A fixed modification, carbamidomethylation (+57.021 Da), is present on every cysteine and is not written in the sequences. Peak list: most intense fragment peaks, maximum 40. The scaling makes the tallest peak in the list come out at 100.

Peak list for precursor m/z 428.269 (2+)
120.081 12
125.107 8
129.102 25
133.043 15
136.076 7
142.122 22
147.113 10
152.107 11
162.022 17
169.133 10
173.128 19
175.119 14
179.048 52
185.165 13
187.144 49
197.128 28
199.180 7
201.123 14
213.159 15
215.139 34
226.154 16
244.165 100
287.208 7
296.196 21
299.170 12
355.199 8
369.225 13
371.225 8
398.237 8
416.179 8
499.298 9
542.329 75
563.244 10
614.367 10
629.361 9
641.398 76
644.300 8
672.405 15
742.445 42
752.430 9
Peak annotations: [(147.113, "y1"), (244.165, "y2"), (542.329, "y5"), (742.445, "y7"), (213.159, "b2"), (129.102, "y1-H2O"), (226.154, "y2-H2O"), (296.196, "b3-H2O"), (185.165, "a2"), (299.170, "internal ALN")]
Call: LVTALNPK
Match confidence: 0.98
Elemental formula: C39H70N10O11; Monoisotopic mass: 854.5226 Da; Intensity explained: 39%; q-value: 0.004; From protein: Fumarate hydratase, mitochondrial (FUM1, P08417); Position in protein: 433-440; Peptide ends: one end was not made by the enzyme

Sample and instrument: Sample source (organism): Saccharomyces cerevisiae. Yeast grown in YPD to OD600 1.0; bead-beater lysis; anti-FLAG or IgG bead pull-down of tagged bait; on-bead reduction, alkylation, trypsin digestion; C18 desalting; nanoLC (PepMap C18, 70 min gradient) on Q Exactive HF, DDA; Proteome Discoverer search with phosphosites. Sample conditions: material: affinity-purified protein complexes from cell lysate; medium: YPD rich medium; time: grown to OD600 1.0; extract: anti-FLAG or IgG bead affinity purification, on-bead trypsin digest. Proteolysis was carried out with trypsin. Instrument and fragmentation method: Q Exactive HF, HCD.